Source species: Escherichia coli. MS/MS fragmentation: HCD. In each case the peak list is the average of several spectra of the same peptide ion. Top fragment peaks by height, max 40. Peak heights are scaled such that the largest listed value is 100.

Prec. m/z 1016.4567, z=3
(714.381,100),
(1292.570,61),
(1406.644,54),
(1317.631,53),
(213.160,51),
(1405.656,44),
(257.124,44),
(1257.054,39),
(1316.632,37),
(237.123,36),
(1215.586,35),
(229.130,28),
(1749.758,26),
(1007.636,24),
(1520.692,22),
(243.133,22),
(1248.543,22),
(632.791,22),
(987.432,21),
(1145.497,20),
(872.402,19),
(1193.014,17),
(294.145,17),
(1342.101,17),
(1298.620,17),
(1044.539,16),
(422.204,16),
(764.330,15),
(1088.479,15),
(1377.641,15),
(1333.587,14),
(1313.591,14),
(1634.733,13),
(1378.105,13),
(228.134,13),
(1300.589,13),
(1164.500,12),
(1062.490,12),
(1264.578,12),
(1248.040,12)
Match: LGWSQYHDTGFIN[+0.9840]NN[+0.9840]GPTHENQLGAGAF [60%]; else LGWSQYHDTGFINN[+0.9840]N[+0.9840]GPTHENQLGAGAF [30%]
Source protein: Outer membrane protein A (ompA, P0A910)
What each peak is for the leading candidate:
237.123 y2+
257.124 int(GAGA)
294.145 y3+
422.204 y5+
764.330 y15++
872.402 b7+
987.432 b8+
1062.490 b19-H2O++
1088.479 b9+
1145.497 b10+
1193.014 b21++
1248.040 b22-H2O++
1248.543 b22-NH3++
1257.054 b22++
1264.578 a11+
1292.570 b11+
1298.620 y13+
1313.591 b23++
1333.587 b24-NH3++
1342.101 b24++
1377.641 b25++
1405.656 b12+
1406.644 b12+ isotope
1520.692 b13+
1634.733 b14+
1749.758 b15+